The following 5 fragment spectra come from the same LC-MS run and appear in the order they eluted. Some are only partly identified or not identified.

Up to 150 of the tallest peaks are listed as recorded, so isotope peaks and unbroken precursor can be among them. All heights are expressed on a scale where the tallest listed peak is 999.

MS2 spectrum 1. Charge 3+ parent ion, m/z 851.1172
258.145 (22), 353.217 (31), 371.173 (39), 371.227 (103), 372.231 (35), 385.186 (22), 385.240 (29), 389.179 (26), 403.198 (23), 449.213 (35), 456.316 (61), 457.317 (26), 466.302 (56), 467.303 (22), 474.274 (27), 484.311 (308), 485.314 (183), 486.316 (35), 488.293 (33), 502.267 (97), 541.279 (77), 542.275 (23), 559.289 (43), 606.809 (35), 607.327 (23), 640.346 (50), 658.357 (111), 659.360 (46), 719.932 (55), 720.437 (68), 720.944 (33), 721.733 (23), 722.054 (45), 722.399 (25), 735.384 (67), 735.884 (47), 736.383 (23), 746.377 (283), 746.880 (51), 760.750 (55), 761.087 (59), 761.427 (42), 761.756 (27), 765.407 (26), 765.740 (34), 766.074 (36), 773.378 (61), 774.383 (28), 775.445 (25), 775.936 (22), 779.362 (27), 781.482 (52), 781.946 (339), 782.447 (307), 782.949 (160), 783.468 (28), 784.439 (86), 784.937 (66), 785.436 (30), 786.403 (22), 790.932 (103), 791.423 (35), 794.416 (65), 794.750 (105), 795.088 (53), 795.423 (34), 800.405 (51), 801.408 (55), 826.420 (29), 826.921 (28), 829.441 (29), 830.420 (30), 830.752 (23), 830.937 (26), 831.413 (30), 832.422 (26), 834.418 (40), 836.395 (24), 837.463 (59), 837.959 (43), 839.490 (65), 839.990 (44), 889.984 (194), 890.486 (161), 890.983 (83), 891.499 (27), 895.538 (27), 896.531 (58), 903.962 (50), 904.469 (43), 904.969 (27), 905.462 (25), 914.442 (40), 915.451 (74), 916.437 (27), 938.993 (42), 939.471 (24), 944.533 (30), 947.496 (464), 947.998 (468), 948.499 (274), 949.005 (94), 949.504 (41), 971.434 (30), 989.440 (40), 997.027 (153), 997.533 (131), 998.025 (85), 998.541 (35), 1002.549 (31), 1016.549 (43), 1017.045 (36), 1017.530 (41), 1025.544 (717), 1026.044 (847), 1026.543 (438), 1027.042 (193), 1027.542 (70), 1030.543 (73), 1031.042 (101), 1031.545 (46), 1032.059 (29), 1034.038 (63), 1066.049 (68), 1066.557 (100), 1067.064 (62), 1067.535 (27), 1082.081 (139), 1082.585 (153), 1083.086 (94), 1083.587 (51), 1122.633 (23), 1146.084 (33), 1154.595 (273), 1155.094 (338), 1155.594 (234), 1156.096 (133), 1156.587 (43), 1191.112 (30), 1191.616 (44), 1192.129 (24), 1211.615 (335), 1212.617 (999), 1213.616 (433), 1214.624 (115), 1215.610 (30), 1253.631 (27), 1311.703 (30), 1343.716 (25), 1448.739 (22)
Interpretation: AVSMIGVDSEPPAAVLEEIRKN[Deamidated]PK 0.75; another sequence or form 0.25
Observed mass: 2550.330 Da
Peak annotations:
* 258.15 = b3
* 371.17 = b4-H2O
* 389.18 = b4
* 474.27 = a5
* 502.27 = b5
* 541.28 = b6-H2O
* 559.29 = b6
* 640.35 = b7-H2O
* 658.36 = b7
* 659.36 = b7 13C
* 765.41 = y21+++
* 765.74 = y21+++ 13C
* 766.07 = y21+++ 13C2
* 773.38 = b8
* 774.38 = b8 13C
* 781.95 = y14++
* 782.45 = y14++ 13C
* 782.95 = y14++ 13C2
* 794.42 = y22+++
* 794.75 = y22+++ 13C
* 795.09 = y22+++ 13C2
* 795.42 = y22+++ 13C3
* 837.46 = y15-H2O++
* 837.96 = y15-H2O++ 13C
* 889.98 = y16++
* 890.49 = y16++ 13C
* 890.98 = y16++ 13C2
* 938.99 = y17-NH3++
* 947.50 = y17++
* 948.00 = y17++ 13C
* 948.50 = y17++ 13C2
* 949.01 = y17++ 13C3
* 971.43 = b10-H2O
* 997.03 = y18++
* 997.53 = y18++ 13C
* 1016.55 = y19-H2O++
* 1017.05 = y19-H2O++ 13C
* 1025.54 = y19++
* 1026.04 = y19++ 13C
* 1026.54 = y19++ 13C2
* 1027.04 = y19++ 13C3
* 1082.08 = y20++
* 1082.59 = y20++ 13C
* 1083.09 = y20++ 13C2
* 1083.59 = y20++ 13C3
* 1146.08 = b22-NH3++
* 1154.60 = b22++
* 1155.09 = b22++ 13C
* 1155.59 = b22++ 13C2
* 1156.10 = b22++ 13C3
* 1191.11 = y22++
* 1191.62 = y22++ 13C

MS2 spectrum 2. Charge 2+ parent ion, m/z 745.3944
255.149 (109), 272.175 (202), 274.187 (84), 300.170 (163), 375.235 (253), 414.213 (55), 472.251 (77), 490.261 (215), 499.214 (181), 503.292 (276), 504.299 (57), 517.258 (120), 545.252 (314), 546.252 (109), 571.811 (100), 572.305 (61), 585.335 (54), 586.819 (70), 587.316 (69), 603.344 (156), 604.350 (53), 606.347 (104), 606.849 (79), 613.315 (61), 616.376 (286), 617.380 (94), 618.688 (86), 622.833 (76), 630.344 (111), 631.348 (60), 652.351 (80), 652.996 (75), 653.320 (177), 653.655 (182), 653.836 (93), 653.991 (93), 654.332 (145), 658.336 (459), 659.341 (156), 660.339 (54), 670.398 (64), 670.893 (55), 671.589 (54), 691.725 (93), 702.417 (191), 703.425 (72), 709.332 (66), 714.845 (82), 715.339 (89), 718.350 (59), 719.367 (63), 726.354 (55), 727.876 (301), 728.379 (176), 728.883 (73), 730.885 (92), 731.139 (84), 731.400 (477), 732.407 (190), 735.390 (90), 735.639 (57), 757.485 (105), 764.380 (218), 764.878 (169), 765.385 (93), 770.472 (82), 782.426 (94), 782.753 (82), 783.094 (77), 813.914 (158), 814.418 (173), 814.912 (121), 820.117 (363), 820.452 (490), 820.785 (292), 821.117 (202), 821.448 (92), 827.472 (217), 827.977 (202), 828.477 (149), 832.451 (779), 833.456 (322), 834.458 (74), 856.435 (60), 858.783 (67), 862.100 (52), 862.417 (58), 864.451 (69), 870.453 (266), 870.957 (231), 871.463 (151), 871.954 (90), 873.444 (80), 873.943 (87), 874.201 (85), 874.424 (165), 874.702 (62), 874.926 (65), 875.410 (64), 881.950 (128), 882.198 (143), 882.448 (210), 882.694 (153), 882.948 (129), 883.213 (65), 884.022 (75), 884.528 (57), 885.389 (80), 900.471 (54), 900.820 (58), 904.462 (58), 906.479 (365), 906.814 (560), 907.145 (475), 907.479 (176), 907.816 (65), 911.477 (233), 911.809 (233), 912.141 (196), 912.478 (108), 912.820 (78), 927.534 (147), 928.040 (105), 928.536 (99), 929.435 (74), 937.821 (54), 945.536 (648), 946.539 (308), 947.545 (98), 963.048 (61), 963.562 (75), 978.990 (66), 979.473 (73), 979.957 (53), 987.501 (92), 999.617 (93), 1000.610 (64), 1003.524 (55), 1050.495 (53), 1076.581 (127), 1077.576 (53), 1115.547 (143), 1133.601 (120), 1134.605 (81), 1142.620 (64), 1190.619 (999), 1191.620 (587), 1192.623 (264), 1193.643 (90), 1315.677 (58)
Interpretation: WLGGMLTN[Deamidated]LQTVR 0.99
Error: -1.1 ppm; Backbone bonds with an ion: 12 of 12; Observed mass: 1488.774 Da
Peak annotations:
* 272.18 = a2
* 274.19 = y2
* 300.17 = b2
* 375.24 = y3
* 414.21 = b4
* 503.29 = y4
* 504.30 = y4 13C
* 517.26 = a5
* 545.25 = b5
* 546.25 = b5 13C
* 616.38 = y5
* 617.38 = y5 13C
* 630.34 = a6
* 631.35 = a6 13C
* 652.35 = y12++
* 658.34 = b6
* 659.34 = b6 13C
* 660.34 = b6 13C2
* 731.40 = y6
* 732.41 = y6 13C
* 832.45 = y7
* 833.46 = y7 13C
* 834.46 = y7 13C2
* 874.42 = b8
* 927.53 = y8-H2O
* 928.54 = y8-H2O 13C
* 945.54 = y8
* 946.54 = y8 13C
* 947.55 = y8 13C2
* 987.50 = b9
* 1076.58 = y9
* 1077.58 = y9 13C
* 1115.55 = b10
* 1133.60 = y10
* 1134.61 = y10 13C
* 1190.62 = y11
* 1191.62 = y11 13C
* 1192.62 = y11 13C2
* 1315.68 = b12

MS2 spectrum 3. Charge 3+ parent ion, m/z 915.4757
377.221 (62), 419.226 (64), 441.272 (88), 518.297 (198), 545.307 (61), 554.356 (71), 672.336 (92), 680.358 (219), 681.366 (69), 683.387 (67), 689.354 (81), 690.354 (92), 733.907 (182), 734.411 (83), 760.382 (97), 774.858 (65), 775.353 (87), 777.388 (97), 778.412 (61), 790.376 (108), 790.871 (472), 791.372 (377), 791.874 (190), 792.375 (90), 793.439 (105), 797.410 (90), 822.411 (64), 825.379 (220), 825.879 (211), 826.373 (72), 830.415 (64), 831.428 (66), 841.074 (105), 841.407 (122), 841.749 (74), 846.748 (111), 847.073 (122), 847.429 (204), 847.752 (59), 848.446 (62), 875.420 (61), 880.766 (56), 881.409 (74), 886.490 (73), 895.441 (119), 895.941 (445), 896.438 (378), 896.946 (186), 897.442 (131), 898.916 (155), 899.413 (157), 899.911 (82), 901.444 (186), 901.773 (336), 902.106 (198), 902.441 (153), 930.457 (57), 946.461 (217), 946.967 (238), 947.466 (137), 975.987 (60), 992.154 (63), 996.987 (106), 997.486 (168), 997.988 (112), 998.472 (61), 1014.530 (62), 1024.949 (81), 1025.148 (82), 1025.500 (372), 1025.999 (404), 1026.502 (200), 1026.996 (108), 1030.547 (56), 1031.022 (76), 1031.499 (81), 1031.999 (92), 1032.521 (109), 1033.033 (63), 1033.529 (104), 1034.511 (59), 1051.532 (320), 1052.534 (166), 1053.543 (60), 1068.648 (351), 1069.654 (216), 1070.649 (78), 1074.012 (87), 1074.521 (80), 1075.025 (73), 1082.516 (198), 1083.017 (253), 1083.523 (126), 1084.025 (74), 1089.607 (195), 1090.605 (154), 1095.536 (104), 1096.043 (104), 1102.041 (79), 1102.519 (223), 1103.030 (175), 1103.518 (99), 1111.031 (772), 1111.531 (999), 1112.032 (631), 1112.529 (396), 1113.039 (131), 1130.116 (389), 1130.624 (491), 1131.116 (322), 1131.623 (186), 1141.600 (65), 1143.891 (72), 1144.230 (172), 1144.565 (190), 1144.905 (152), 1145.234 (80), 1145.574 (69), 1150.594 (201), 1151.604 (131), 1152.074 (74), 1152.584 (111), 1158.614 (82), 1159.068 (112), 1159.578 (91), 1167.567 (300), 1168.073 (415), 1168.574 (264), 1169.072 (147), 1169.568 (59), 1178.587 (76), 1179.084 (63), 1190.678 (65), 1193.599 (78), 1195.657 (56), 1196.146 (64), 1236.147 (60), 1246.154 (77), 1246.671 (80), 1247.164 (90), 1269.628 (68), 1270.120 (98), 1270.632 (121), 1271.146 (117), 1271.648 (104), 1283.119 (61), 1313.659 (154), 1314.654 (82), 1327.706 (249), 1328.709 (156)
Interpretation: LVEVIKGDKTSMEYVEEIYELAGK at M+1 0.90
Backbone bonds with an ion: 10 of 23; Observed mass: 2743.405 Da (M+1 peak)
Peak annotations:
* 441.27 = b4
* 554.36 = b5
* 680.36 = y6
* 681.37 = y6 13C
* 793.44 = y7
* 797.41 = b14++
* 881.41 = y15++
* 975.99 = b17++
* 1031.50 = y18++
* 1032.00 = y18++ 13C
* 1032.52 = b18++
* 1051.53 = y9
* 1052.53 = y9 13C
* 1053.54 = y9 13C2
* 1095.54 = y19++
* 1096.04 = y19++ 13C
* 1150.59 = y10
* 1151.60 = y10 13C
* 1152.07 = y20++
* 1152.58 = y20++ 13C
* 1178.59 = b20++
* 1179.08 = b20++ 13C
* 1313.66 = y11
* 1314.65 = y11 13C

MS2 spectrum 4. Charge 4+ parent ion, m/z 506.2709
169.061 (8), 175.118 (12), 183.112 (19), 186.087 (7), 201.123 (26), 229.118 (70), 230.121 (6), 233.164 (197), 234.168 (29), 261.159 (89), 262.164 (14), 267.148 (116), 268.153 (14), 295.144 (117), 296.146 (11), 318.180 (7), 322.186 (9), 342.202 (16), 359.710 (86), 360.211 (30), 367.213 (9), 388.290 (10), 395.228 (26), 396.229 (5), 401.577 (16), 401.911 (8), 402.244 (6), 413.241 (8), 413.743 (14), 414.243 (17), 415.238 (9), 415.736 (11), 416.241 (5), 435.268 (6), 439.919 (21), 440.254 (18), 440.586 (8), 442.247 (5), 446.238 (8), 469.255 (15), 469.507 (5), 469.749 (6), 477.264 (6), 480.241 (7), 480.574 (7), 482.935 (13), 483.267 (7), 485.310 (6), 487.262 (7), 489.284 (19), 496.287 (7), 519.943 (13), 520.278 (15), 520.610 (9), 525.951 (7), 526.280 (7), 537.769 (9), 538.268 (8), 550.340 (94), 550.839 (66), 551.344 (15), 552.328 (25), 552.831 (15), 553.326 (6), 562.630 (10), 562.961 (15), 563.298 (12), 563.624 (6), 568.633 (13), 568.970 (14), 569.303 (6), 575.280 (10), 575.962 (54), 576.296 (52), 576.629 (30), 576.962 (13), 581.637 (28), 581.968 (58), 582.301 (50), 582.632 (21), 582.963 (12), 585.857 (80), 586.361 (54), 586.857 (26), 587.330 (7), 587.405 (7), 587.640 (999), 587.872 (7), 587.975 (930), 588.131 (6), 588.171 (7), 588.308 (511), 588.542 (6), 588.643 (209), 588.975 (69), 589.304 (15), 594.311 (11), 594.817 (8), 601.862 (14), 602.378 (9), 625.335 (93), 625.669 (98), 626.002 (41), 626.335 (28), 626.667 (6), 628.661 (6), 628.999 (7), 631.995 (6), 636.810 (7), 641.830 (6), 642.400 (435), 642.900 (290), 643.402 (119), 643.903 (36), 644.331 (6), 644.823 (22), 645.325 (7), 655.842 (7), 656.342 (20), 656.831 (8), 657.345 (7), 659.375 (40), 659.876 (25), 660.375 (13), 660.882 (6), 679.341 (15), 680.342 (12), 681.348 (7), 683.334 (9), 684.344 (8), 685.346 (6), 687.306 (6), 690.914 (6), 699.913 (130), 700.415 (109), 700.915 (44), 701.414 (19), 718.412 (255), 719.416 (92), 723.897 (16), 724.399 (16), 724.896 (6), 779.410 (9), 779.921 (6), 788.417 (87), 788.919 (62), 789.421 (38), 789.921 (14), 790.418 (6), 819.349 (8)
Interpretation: FLGQEEDVLKEMVDKIK at M+1 0.99
Backbone bonds with an ion: 10 of 16; Observed mass: 2021.054 Da (M+1 peak)
Peak annotations:
* 186.09 = internal GQ
* 233.16 = a2
* 234.17 = a2 13C
* 261.16 = b2
* 262.16 = b2 13C
* 318.18 = b3
* 367.21 = y6++
* 388.29 = y3
* 401.58 = y10+++
* 401.91 = y10+++ 13C
* 402.24 = y10+++ 13C2
* 439.92 = y11+++
* 440.25 = y11+++ 13C
* 440.59 = y11+++ 13C2
* 446.24 = b4
* 469.26 = y16++++
* 469.51 = y16++++ 13C
* 482.94 = y12+++
* 483.27 = y12+++ 13C
* 485.31 = y4-H2O
* 525.95 = y13+++
* 526.28 = y13+++ 13C
* 552.33 = y9++
* 552.83 = y9++ 13C
* 568.63 = y14+++
* 568.97 = y14+++ 13C
* 569.30 = y14+++ 13C2
* 575.28 = b5
* 587.64 = y15+++
* 587.98 = y15+++ 13C
* 588.31 = y15+++ 13C2
* 588.64 = y15+++ 13C3
* 601.86 = y10++
* 625.34 = y16+++
* 625.67 = y16+++ 13C
* 626.00 = y16+++ 13C2
* 626.34 = y16+++ 13C3
* 644.82 = b11++
* 645.33 = b11++ 13C
* 659.38 = y11++
* 659.88 = y11++ 13C
* 660.38 = y11++ 13C2
* 660.88 = y11++ 13C3
* 723.90 = y12++
* 724.40 = y12++ 13C
* 724.90 = y12++ 13C2
* 779.41 = y13-H2O++
* 788.42 = y13++
* 788.92 = y13++ 13C
* 789.42 = y13++ 13C2
* 789.92 = y13++ 13C3
* 819.35 = b7

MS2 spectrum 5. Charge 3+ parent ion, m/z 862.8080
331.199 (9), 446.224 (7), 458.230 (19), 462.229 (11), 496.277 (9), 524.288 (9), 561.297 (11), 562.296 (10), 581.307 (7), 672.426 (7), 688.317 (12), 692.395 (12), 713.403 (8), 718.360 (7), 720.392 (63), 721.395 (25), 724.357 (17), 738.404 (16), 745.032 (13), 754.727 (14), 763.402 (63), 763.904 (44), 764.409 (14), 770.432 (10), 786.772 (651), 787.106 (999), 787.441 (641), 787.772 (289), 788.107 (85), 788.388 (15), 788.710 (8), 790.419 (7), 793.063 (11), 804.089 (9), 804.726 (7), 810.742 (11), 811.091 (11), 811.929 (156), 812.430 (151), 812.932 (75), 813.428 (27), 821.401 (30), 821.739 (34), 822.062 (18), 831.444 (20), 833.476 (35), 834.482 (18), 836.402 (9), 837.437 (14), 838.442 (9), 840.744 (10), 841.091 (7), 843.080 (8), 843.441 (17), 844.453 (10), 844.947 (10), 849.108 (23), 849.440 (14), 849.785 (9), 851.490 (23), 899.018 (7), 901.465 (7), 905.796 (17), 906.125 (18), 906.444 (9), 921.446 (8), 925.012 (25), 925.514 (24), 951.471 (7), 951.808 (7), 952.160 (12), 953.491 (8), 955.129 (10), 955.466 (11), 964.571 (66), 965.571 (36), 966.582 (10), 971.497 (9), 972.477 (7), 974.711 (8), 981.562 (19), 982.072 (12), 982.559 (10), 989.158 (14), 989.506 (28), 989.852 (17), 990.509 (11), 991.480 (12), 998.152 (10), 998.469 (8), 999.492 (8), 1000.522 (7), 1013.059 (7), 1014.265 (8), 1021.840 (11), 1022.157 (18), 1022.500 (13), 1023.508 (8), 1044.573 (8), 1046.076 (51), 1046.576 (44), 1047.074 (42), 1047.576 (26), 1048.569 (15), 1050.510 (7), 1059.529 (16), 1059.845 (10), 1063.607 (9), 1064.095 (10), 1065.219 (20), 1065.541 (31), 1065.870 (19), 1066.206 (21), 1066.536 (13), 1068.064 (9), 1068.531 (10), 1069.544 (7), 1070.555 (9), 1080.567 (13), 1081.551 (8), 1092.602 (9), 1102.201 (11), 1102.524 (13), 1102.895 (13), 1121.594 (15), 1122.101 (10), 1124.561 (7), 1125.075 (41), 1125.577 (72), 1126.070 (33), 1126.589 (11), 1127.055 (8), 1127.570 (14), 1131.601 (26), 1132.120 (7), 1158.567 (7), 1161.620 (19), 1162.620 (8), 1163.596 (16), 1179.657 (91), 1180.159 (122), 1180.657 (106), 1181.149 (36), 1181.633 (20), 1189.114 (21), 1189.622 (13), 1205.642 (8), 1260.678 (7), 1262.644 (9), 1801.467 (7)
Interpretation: N[Deamidated]IPGLEILLPHQVNPYDLLIADK 0.90
Error: -3.2 ppm; Backbone bonds with an ion: 11 of 22; Observed mass: 2585.402 Da
Peak annotations:
* 496.28 = b5
* 524.29 = y9++
* 581.31 = y10++
* 672.43 = y6
* 713.40 = b13++
* 720.39 = b7-H2O
* 721.40 = b7-H2O 13C
* 738.40 = b7
* 763.40 = y13++
* 763.90 = y13++ 13C
* 764.41 = y13++ 13C2
* 770.43 = b14++
* 786.77 = y21+++
* 787.11 = y21+++ 13C
* 787.44 = y21+++ 13C2
* 787.77 = y21+++ 13C3
* 811.93 = y14++
* 812.43 = y14++ 13C
* 812.93 = y14++ 13C2
* 813.43 = y14++ 13C3
* 833.48 = b8-H2O
* 834.48 = b8-H2O 13C
* 851.49 = b8
* 925.01 = y16++
* 925.51 = y16++ 13C
* 964.57 = b9
* 965.57 = b9 13C
* 966.58 = b9 13C2
* 981.56 = y17++
* 1046.08 = y18++
* 1046.58 = y18++ 13C
* 1047.07 = y18++ 13C2
* 1047.58 = y18++ 13C3
* 1161.62 = y10
* 1162.62 = y10 13C
* 1179.66 = y21++
* 1180.16 = y21++ 13C
* 1180.66 = y21++ 13C2
* 1181.15 = y21++ 13C3
* 1260.68 = y11

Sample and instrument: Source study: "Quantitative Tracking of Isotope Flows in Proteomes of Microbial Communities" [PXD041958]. The sample was digested using trypsin. MS/MS on LTQ Orbitrap Velos, fragmentation by CID.